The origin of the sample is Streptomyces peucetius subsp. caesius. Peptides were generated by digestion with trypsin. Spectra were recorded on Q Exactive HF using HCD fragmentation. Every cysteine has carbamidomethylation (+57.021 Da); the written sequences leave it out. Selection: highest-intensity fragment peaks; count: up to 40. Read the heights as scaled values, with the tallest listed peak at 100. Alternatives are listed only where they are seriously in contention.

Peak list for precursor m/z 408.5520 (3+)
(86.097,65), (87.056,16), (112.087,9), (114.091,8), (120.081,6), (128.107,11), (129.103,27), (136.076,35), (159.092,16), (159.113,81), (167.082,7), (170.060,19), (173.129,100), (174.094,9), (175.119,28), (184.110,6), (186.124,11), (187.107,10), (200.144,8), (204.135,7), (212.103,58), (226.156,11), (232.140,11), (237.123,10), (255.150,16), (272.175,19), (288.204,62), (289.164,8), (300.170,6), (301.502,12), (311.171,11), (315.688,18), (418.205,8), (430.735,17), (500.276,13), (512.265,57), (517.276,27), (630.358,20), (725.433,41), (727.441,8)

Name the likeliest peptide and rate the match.
SIYTEIREGR - confident, 99%

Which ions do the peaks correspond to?
175.119 = y(1), 232.140 = y(2), 315.688 = y(5)++, 430.735 = y(7)++, 512.265 = y(8)++, 173.129 = a(2), 86.097 = imm. L/I, 112.087 = imm. R-NH3, 136.076 = imm. Y

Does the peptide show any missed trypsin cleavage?
1 missed, following R7.

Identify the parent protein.
Succinate dehydrogenase flavoprotein subunit (sdhA, A0ABY6ICP4), residues 292 to 301.

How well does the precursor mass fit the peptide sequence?
With a calculated m/z of 408.5508, the error comes to +2.9 ppm.